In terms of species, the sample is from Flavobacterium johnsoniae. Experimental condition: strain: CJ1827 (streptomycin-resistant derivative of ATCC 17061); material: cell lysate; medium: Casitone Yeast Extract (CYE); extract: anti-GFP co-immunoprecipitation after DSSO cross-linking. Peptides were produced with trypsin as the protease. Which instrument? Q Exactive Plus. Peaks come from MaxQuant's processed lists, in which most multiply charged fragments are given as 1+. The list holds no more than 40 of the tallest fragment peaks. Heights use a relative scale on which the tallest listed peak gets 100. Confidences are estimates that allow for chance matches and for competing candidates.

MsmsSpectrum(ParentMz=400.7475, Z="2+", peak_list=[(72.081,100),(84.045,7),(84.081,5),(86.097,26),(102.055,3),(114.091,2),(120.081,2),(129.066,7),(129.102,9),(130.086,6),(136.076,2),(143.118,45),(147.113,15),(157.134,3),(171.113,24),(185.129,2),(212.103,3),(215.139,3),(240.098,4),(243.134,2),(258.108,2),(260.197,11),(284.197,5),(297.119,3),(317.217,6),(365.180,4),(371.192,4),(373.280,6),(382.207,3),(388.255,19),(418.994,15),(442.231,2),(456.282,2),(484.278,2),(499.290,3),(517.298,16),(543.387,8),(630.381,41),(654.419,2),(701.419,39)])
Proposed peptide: VALEAGLK, 0.99
Mods: none
Chemical formula: C36H65N9O11
Monoisotopic mass: 799.4804 Da
Precursor error: +0.1 ppm
Matched intensity: 89%
Bonds covered: 7 of 7
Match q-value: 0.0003
Protein match: Small ribosomal subunit protein uS11 (rpsK, A5FN17)
Position in protein: 71-78
Neutral mass: 799.480 Da
Stretches of unproven order: none
Fragment ions:
  72.081 immonium V
  143.118 a2
  630.381 y6
  701.419 y7
  86.097 immonium L/I
  171.113 b2
  388.255 y4
  517.298 y5
  147.113 y1
  260.197 y2
  129.102 y1-H2O
  129.066 internal AG
  84.045 immonium E-H2O
  130.086 y1-NH3
  317.217 y3
  84.081 immonium K-NH3
  284.197 b3
  371.192 internal LEAG
  240.098 internal EAG-H2O
  499.290 y5-H2O
  102.055 immonium E
  157.134 internal AL-CO
  215.139 internal LE-CO
  243.134 internal LE
  456.282 a5
  484.278 b5
  258.108 internal EAG
  185.129 internal AL